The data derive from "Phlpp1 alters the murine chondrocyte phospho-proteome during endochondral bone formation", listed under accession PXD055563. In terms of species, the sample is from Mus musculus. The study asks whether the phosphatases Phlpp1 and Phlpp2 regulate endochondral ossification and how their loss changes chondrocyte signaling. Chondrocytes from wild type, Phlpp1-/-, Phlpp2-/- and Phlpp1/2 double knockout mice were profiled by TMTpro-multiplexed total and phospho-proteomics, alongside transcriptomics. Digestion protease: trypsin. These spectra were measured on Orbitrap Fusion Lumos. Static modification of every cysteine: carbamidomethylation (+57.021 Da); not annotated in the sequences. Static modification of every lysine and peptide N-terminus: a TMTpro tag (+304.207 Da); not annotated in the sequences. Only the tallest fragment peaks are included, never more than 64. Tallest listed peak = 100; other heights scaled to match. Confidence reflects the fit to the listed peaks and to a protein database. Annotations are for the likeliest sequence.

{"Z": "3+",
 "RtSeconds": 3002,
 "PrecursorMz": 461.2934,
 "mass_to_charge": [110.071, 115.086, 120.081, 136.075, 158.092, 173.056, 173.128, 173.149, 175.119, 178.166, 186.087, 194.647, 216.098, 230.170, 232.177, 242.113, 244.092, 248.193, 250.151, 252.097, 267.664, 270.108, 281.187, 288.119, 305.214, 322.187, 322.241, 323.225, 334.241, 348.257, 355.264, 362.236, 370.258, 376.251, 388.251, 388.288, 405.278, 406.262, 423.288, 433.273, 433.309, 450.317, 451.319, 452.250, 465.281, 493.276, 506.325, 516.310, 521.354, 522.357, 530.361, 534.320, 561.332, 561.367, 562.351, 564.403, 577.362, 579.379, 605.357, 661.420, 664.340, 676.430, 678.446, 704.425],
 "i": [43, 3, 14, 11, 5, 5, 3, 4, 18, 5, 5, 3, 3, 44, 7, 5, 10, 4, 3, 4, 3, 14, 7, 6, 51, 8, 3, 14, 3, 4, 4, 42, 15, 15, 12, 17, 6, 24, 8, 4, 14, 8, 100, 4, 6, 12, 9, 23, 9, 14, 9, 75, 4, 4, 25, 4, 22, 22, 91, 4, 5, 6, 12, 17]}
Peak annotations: cleaved tag (305.21); b(1) (406.26); y(1)-H2O (433.31); y(1) (451.32); a(2) (506.33); b(2)-H2O (516.31); b(2) (534.32); y(2)-H2O (561.37); y(2)-NH3 (562.35); a(3) (577.36); y(2) (579.38); b(3) (605.36); y(3)-NH3 (661.42); a(4) (676.43); y(3) (678.45); b(4) (704.43)
Plausible peptides:
1) TQAVVQK 99%
Modifications: only the fixed ones
Theoretical neutral mass: 1380.8586 Da
Mass error: -0.2 ppm
Explained intensity: 52%
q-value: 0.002
Source protein: Pleckstrin homology-like domain family B member 1 (Phldb1, Q6PDH0)